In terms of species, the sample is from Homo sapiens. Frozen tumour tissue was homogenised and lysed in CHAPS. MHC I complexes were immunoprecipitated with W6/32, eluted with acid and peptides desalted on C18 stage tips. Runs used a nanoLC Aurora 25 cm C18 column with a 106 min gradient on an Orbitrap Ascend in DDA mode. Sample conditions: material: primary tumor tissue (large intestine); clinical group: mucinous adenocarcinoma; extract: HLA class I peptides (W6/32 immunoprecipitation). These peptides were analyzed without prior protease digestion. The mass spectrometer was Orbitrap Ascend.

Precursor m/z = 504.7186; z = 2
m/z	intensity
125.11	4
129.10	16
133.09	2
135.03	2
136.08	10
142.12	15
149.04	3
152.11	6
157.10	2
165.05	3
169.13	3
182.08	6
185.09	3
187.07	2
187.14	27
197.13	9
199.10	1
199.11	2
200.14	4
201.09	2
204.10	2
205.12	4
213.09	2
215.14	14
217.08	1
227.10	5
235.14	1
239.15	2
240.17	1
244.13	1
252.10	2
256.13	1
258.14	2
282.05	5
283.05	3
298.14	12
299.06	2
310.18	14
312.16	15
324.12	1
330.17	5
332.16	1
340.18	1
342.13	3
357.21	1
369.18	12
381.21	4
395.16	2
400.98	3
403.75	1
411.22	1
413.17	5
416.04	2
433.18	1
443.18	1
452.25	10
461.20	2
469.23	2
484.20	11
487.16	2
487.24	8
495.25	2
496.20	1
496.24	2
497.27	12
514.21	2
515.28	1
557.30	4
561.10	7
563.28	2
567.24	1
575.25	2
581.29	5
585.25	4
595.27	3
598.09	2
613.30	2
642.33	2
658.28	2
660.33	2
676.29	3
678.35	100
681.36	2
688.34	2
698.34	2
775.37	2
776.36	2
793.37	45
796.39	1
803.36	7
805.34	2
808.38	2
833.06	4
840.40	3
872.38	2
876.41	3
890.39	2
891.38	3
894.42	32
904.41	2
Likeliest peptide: SPFENTENA
Assignment confidence: probable
Modified residues: none | Calculated monoisotopic mass: 1007.4196 Da | Explained intensity: 4% | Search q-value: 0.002 | Species: Homo sapiens | Neutral mass: 1007.423 Da | Residues the ladder does not order: S1-P2, N8-A9
What each peak is:
- 157.10: a2
- 185.09: b2
- 187.07: y2-NH3
- 204.10: y2
- 332.16: b3
- 461.20: b4
- 575.25: b5
- 658.28: b6-H2O
- 676.29: b6
- 805.34: b7
Another precursor seems to contribute: LTDPEAAKY, charge 2, m/z 504.26; its peaks: y1 182.08, b2 215.14, y2 310.18, b3 330.17, y3 381.21, y4 452.25, y5 581.29, y6 678.35, b7 698.34, y7 793.37, y8 894.42